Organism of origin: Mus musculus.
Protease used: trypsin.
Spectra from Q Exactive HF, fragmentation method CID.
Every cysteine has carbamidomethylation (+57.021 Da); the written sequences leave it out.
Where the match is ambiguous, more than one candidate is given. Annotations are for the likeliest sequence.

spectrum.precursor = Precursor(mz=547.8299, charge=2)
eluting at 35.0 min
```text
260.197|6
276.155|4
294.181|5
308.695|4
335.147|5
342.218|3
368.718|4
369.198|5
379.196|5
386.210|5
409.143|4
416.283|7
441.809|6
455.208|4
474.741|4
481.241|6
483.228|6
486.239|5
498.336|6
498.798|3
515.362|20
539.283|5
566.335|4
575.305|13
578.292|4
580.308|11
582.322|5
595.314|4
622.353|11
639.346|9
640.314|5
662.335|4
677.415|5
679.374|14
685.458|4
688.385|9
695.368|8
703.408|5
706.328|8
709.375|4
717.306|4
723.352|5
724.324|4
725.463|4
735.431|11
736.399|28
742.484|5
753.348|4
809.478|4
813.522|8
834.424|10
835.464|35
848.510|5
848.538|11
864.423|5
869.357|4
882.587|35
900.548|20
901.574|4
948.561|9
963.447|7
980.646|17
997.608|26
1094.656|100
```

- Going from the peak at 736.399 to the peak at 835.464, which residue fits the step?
  Gap: 99.065 | Match: valine (V) | Residue mass: 99.068

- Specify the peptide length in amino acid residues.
  It has 11 residues.

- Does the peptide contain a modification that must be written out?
  The answer is no.

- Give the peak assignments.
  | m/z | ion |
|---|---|
| 260.20 | y2 |
| 416.28 | y4 |
| 515.36 | y5 |
| 742.48 | y7 |
| 813.52 | y8 |
| 900.55 | y9 |
| 997.61 | y10 |
| 481.24 | b5 |
| 580.31 | b6 |
| 679.37 | b7 |
| 736.40 | b8 |
| 835.46 | b9 |
| 948.56 | b10 |
| 498.34 | y5-NH3 |
| 725.46 | y7-NH3 |
| 1094.66 | parent |
| 582.32 | PSAQVV internal |

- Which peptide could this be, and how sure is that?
    PPSAQVVGVLK [99%]

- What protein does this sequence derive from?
  F-actin-capping protein subunit alpha-1 (Capza1, P47753), residues 183 to 193.

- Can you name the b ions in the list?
  b5, b6, b7, b8, b9 and b10.